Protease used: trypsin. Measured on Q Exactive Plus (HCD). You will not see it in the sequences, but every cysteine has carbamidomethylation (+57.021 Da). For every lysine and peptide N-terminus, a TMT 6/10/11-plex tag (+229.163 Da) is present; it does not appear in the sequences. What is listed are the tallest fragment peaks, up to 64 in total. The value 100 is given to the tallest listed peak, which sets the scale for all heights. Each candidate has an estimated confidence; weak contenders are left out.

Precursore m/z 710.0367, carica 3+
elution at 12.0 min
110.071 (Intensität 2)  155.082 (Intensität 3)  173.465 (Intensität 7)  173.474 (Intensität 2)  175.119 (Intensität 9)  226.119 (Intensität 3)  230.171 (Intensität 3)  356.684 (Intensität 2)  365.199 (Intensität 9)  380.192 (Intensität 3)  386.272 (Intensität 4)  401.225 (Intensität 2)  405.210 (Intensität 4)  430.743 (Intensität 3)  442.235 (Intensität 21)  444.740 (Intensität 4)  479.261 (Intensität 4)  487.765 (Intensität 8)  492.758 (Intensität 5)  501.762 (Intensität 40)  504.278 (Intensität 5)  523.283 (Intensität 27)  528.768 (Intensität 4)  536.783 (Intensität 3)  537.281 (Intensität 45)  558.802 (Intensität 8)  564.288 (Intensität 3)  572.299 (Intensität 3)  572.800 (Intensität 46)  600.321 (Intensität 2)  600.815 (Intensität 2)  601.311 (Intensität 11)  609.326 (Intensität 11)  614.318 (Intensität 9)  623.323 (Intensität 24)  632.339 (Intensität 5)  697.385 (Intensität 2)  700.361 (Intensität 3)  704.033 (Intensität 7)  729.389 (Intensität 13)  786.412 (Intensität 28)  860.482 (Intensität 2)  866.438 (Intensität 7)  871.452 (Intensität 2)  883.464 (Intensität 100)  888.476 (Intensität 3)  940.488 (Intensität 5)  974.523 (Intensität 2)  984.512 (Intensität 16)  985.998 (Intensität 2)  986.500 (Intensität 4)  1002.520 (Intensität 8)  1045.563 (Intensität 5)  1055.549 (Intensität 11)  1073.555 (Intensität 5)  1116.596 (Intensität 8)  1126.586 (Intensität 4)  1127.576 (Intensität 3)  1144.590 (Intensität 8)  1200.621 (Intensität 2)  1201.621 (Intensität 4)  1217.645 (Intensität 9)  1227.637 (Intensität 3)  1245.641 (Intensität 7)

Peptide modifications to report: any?
No, nothing to report.

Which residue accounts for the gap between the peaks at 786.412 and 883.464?
The gap equals 97.052 and corresponds to proline (P), which has a residue mass of 97.053.

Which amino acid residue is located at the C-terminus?
R, arginine.

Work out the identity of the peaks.
155.082 = PG internal; 175.119 = y1+; 226.119 = PQ internal; 230.171 = intact tag; 356.684 = y6-NH3++; 365.199 = y6++; 380.192 = PGPQ internal; 386.272 = b1+; 401.225 = b6++; 405.210 = y3+; 442.235 = y8++; 444.740 = b7++; 479.261 = PGPQV internal; 492.758 = y9++; 501.762 = b8++; 504.278 = y4+; 528.768 = b9-NH3++; 537.281 = b9++; 564.288 = b10-NH3++; 572.800 = b10++; 623.323 = b11++; 632.339 = y5+; 697.385 = b5-NH3+; 700.361 = b13++; 704.033 = parent-H2O+++; 729.389 = y6+; 786.412 = y7+; 860.482 = a7+; 866.438 = y8-NH3+; 871.452 = b7-NH3+; 883.464 = y8+; 888.476 = b7+; 974.523 = a8+; 984.512 = y9+; 1002.520 = b8+; 1045.563 = a9+; 1055.549 = y10+; 1073.555 = b9+; 1116.596 = a10+; 1126.586 = y11+; 1127.576 = b10-NH3+; 1144.590 = b10+; 1217.645 = a11+; 1227.637 = b11-H2O+; 1245.641 = b11+

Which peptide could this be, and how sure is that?
RPGSSSSNAATPGPQVTER (high, 99%)

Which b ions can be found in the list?
b1, b6, b7, b8, b9, b10, b11 and b13.